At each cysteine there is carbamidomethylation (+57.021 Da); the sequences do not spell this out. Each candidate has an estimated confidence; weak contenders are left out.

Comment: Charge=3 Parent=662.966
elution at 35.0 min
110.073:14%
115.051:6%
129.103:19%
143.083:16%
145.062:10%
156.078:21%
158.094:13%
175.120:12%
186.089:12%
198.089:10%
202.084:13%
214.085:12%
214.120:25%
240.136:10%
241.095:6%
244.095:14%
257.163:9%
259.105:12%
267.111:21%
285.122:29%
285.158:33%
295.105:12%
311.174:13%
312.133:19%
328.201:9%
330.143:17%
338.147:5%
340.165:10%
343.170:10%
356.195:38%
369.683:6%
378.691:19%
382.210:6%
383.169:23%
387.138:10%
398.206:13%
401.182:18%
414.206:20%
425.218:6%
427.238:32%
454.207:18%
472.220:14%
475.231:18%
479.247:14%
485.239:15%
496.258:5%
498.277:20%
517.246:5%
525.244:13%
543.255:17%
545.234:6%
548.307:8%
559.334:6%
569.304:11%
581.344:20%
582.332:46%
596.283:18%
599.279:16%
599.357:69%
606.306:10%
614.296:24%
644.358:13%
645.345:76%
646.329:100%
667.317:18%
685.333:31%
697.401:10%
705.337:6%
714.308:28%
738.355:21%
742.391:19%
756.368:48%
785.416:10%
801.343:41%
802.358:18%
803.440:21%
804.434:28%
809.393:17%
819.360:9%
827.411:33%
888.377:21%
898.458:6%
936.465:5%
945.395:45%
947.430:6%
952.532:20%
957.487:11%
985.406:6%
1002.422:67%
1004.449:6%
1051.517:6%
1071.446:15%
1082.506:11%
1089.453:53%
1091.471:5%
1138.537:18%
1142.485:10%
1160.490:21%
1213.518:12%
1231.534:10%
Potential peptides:
1) GGGSAAAAAAAAASGGSSDNSIEH 99%
Calculated mass: 1985.8675 Da; Matched intensity: 50%; Bond coverage: 21 of 23; Species: Homo sapiens; Measured neutral mass: 1985.876 Da; Order not shown by the fragments: G3-S4
Peak annotations: 1002.42 -> y10; 1089.45 -> y11; 756.37 -> b11; 945.40 -> y9; 801.34 -> y7; 827.41 -> b12; 285.16 -> int(AAAA); 685.33 -> b10; 285.12 -> y2; 714.31 -> y6; 214.12 -> int(AAA); 614.30 -> b9; 383.17 -> b6-H2O; 888.38 -> y8; 156.08 -> y1; 1160.49 -> y12; 738.36 -> b11-H2O; 267.11 -> y2-H2O; 312.13 -> b5-H2O; 454.21 -> b7-H2O; 596.28 -> b9-H2O; 401.18 -> b6; 667.32 -> b10-H2O; 543.26 -> b8; 809.39 -> b12-H2O; 330.14 -> b5; 599.28 -> y5; 143.08 -> int(AA); 485.24 -> y4; 1071.45 -> y11-H2O; 110.07 -> imm H; 472.22 -> b7; 202.08 -> int(NS); 525.24 -> b8-H2O; 398.21 -> y3; 1213.52 -> y13-H2O; 259.11 -> b4; 145.06 -> int(GS); 1142.49 -> y12-H2O; 1231.53 -> y13; 115.05 -> b2; 545.23 -> y11++; 985.41 -> y10-NH3; 898.46 -> b13; 241.10 -> b4-H2O

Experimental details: Organism of origin: Homo sapiens. The experiment used HCD for fragmentation.